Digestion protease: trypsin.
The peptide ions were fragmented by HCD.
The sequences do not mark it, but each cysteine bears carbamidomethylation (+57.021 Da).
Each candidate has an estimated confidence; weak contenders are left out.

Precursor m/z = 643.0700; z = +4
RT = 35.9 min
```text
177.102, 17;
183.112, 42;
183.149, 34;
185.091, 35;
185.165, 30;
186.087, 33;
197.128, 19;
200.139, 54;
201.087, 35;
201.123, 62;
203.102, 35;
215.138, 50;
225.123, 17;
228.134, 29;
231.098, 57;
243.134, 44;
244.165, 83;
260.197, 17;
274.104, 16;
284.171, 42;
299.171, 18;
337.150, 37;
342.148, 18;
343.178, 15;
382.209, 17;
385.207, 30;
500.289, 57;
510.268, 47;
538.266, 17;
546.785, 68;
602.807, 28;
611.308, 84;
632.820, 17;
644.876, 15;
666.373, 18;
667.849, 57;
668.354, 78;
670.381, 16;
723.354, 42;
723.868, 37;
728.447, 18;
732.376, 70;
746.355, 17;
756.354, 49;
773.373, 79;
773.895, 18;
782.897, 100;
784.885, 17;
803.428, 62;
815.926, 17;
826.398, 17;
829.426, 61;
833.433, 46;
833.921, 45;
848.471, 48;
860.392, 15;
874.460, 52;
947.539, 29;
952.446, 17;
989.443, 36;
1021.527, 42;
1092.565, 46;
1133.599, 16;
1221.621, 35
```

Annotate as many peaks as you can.
y(2) = 284.171; y(4) = 510.268; y(5) = 666.373; y(6) = 803.428; y(7) = 874.460; y(8) = 1021.527; y(9) = 1092.565; y(9)^2+ = 546.785; y(10) = 1221.621; y(10)^2+ = 611.308; y(11)^2+ = 667.849; y(12)^2+ = 732.376; y(13)^2+ = 782.897; y(14)^2+ = 833.433; b(4) = 500.289; b(7) = 773.373; b(17)^2+ = 952.446; y(9)-17^2+ = 538.266; y(10)-17^2+ = 602.807; y(12)-18^2+ = 723.354; y(12)-17^2+ = 723.868; y(13)-18^2+ = 773.895; b(3)-17 = 382.209; b(7)-17 = 756.354; int TT-18 = 185.091; int LT-18 = 197.128; int NL-28 = 200.139; int EA = 201.087; int TT = 203.102; int LT = 215.138; int EL-18 = 225.123; int NL = 228.134; int TE = 231.098; int EL = 243.134; int ASD = 274.104; y(11)^2+ isotope = 668.354

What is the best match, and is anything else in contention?
1. (carb)-KNLTASDMTTELEAFAHRPEHK | very strong